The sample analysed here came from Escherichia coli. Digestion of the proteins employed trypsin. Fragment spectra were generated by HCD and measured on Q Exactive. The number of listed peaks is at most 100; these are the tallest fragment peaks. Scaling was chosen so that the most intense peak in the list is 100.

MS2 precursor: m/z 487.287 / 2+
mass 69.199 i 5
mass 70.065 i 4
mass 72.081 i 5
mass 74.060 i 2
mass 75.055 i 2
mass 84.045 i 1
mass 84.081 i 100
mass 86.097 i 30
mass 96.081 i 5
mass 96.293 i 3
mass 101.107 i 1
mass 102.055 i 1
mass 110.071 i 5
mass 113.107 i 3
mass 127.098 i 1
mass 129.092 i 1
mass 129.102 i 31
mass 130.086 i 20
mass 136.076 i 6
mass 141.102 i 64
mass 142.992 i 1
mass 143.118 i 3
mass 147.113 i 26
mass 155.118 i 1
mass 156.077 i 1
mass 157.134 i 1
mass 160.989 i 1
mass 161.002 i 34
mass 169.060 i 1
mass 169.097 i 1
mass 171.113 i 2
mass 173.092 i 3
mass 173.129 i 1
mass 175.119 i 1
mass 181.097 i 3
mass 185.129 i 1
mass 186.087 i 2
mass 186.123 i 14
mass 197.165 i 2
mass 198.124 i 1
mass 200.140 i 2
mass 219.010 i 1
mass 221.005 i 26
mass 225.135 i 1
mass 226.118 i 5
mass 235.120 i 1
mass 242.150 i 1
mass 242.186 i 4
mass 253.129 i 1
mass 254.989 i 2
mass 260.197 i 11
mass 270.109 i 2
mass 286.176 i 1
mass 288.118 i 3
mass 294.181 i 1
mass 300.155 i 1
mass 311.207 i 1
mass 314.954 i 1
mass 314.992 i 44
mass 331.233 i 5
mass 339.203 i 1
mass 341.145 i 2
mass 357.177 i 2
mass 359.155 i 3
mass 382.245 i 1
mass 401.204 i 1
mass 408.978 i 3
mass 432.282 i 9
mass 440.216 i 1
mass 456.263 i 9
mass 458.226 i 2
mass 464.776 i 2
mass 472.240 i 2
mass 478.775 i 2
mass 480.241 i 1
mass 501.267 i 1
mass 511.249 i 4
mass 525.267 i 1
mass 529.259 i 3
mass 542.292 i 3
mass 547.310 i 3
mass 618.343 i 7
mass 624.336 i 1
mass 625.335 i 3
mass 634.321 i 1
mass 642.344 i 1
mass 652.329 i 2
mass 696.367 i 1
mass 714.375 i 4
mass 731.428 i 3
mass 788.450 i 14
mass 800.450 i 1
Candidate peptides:
1. [Carbamidomethyl]-KGLADTALK [medium, 80%]
2. K[Carbamidomethyl]GLADTALK [very low, 10%]
These differ only in where the modification sits.
Species: Escherichia coli; Neutral mass: 972.559 Da
Peaks accounted for (first sequence): 74.060 is immonium T, 84.081 is immonium K-NH3, 86.097 is immonium L/I, 101.107 is immonium K, 129.102 is y1-H2O, 130.086 is y1-NH3, 147.113 is y1, 186.123 is b1, 225.135 is b2-H2O, 226.118 is b2-NH3, 242.150 is int(GLA), 242.186 is y2-H2O, 260.197 is y2, 270.109 is int(ADT-H2O), 286.176 is int(TAL), 288.118 is int(ADT), 300.155 is int(LAD), 331.233 is y3, 339.203 is b3-NH3, 357.177 is int(GLAD), 359.155 is int(ADTA), 401.204 is int(LADT), 432.282 is y4, 478.775 is p-NH3(2+), 525.267 is b5-NH3, 542.292 is b5, 547.310 is y5, 618.343 is y6, 625.335 is b6-H2O, 696.367 is b7-H2O, 714.375 is b7, 731.428 is y7, 788.450 is y8